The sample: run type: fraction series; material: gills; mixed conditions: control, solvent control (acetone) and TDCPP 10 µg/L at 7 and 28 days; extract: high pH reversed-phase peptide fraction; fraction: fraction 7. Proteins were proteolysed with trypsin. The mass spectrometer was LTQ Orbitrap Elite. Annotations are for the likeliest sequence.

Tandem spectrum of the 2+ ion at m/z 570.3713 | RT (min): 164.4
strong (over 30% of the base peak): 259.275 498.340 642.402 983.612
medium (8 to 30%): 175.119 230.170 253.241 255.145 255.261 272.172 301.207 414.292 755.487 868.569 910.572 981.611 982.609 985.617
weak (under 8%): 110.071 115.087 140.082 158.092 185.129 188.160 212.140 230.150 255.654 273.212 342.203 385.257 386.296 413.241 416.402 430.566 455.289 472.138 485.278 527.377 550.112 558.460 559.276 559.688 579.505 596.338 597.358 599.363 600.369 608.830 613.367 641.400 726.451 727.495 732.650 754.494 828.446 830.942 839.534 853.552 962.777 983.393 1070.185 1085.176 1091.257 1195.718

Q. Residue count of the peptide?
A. 8 residues.

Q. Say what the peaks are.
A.
175.12 → y1 +R
272.17 → y2 +P
385.26 → y3 +L
498.34 → y4 +I
613.37 → y5 +D
726.45 → y6 +L
839.53 → y7 +L
301.21 → b1 +(+229.16)-A
414.29 → b2 +L
527.38 → b3 +L
642.40 → b4 +D
755.49 → b5 +I
868.57 → b6 +L
158.09 → y1-NH3
255.15 → y2-NH3
596.34 → y5-NH3
273.21 → a1
386.30 → a2
727.50 → a5
342.20 → int LLD
455.29 → int LLDI
230.17 → tag ion

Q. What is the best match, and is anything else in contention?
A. (+229.16)-ALLDILPR
Posterior probability: 99%

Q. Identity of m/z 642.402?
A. The signal at m/z 642.402 is annotated b4: the first 4 residues (ALLD), charge 1+.

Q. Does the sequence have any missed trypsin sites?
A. None.

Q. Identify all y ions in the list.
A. y1, y2, y3, y4, y5, y6 and y7.